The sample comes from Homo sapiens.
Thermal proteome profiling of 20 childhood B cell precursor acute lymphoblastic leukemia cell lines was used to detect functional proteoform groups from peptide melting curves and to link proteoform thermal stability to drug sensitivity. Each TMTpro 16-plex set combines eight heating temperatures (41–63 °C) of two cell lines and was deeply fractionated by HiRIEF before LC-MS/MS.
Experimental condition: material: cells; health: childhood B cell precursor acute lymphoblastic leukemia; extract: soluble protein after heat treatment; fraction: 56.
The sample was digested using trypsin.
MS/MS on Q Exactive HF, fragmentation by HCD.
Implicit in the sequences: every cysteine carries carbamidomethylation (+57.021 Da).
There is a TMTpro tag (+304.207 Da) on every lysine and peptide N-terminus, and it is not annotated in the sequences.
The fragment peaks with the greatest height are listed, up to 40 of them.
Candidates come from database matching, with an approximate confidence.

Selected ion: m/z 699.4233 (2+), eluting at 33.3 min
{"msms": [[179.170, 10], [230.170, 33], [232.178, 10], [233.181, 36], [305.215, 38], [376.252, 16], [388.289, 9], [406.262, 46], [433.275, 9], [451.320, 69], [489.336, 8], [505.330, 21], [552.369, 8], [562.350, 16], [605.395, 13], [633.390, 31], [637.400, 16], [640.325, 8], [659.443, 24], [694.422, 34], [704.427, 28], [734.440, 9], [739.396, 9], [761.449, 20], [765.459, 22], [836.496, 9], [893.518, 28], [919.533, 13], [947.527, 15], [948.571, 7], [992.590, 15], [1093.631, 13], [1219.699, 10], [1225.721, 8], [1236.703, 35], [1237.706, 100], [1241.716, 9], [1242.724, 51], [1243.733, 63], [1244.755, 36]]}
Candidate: TVGAAGWK, 99%
Modifications: only the fixed ones; Calculated mass: 1396.8324 Da; Error: -0.2 ppm; Bonds covered: 7 of 7; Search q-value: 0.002; Protein match: Deoxyuridine 5'-triphosphate nucleotidohydrolase, mitochondrial (DUT, P33316); Protein's organism: Homo sapiens
Fragment annotation: 451.320 = y1, 637.400 = y2, 694.422 = y3, 765.459 = y4, 836.496 = y5, 893.518 = y6, 992.590 = y7, 406.262 = b1, 505.330 = b2, 562.350 = b3, 633.390 = b4, 704.427 = b5, 761.449 = b6, 947.527 = b7, 605.395 = a4, 919.533 = a7, 305.215 = tag ion